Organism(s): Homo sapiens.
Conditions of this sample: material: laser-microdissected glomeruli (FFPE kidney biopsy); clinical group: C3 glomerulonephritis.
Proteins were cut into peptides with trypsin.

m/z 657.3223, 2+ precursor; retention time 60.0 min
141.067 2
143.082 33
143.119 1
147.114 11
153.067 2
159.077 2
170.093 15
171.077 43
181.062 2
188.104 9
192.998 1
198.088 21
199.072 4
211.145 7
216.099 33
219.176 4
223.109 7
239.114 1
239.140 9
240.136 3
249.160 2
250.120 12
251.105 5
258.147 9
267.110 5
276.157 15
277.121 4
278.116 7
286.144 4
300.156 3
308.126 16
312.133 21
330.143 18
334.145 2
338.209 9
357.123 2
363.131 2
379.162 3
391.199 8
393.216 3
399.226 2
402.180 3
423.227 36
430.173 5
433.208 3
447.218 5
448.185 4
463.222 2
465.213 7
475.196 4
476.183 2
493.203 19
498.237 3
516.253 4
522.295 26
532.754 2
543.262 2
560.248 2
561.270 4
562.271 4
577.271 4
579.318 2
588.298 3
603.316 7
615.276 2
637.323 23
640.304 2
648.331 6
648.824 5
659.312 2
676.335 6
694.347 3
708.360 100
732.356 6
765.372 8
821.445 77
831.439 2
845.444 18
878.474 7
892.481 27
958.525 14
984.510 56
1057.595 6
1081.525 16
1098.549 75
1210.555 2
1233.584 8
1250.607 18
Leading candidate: (cam)-GTNYLADVFEK
Conf.: medium
Observed mass: 1312.630 Da
Annotated peaks: [(147.114, "y1"), (276.157, "y2"), (423.227, "y3"), (522.295, "y4"), (637.323, "y5"), (708.360, "y6"), (821.445, "y7"), (984.510, "y8"), (1098.549, "y9"), (216.099, "b2"), (330.143, "b3"), (493.203, "b4"), (258.147, "y2-H2O"), (1081.525, "y9-NH3"), (198.088, "b2-H2O"), (312.133, "b3-H2O"), (475.196, "b4-H2O"), (476.183, "b4-NH3"), (659.312, "b6-H2O"), (188.104, "a2"), (465.213, "a4"), (250.120, "internal NY-CO"), (277.121, "internal FE"), (278.116, "internal NY"), (286.144, "internal ADV"), (300.156, "internal LAD"), (379.162, "internal TNY"), (391.199, "internal NYL"), (399.226, "internal LADV"), (433.208, "internal ADVF"), (463.222, "internal YLAD")]